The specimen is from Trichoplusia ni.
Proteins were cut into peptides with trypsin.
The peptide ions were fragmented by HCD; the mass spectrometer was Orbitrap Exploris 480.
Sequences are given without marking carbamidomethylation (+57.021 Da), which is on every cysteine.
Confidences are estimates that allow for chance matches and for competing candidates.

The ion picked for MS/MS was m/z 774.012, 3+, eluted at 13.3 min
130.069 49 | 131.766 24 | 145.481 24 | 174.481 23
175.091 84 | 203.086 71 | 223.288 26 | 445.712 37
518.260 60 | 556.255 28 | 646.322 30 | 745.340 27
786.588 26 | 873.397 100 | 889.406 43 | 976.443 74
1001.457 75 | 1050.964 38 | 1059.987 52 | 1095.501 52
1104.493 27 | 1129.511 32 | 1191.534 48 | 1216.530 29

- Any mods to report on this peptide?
  None.

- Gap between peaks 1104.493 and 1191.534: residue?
  The interval measures 87.041 and matches serine (S), residue mass 87.032.

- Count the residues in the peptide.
  The peptide is 20 residues long.

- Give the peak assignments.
  m/z 518.26: y4
m/z 646.32: y5
m/z 889.41: y7
m/z 976.44: y8
m/z 1104.49: y9
m/z 1191.53: y10
m/z 203.09: b2
m/z 745.34: b7
m/z 873.40: b8
m/z 1001.46: b9
m/z 1129.51: b10
m/z 1216.53: b11
m/z 130.07: y2-NH3++
m/z 1050.96: y18-NH3++
m/z 556.26: b10-H2O++
m/z 175.09: a2

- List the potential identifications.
    MAAEREGQQQSQSNEQNQEK: almost certain, 99%